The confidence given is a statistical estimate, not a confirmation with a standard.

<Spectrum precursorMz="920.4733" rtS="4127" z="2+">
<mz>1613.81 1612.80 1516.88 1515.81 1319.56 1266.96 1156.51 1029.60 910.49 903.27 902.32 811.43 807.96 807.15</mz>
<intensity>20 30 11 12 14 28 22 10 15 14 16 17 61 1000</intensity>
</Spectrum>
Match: NLPPVYFVVSYDMPAK
Reliability: highly likely
Alternatives: -
Mods: none
Formula: C88H130N18O23S
Monoisotopic mass: 1838.9277 Da
Error: +2.4 ppm
Explained intensity: 87%
Measured neutral mass: 1838.932 Da
Order not fixed by the main ion series: N1-L2, P3-Y6, F7-V9, S10-K16
Annotation:
807.15 y14²⁺
811.43 y7
1029.60 b9
1156.51 y10
1612.80 y14
1613.81 y14 13C

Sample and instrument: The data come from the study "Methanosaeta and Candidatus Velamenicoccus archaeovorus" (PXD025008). Sample details: run type: fraction series; organism: Methanosaeta and Candidatus Velamenicoccus archaeovorus (enrichment culture); material: cells; medium: methanogenic medium with limonene as carbon source; extract: 10 000 S pellet (10kS cells); fraction: gel slice 02. Proteins were cut into peptides with trypsin. MS2 spectra: CID, acquired on LTQ Orbitrap Velos. MS2 resolution: low (0.5 m/z tolerance).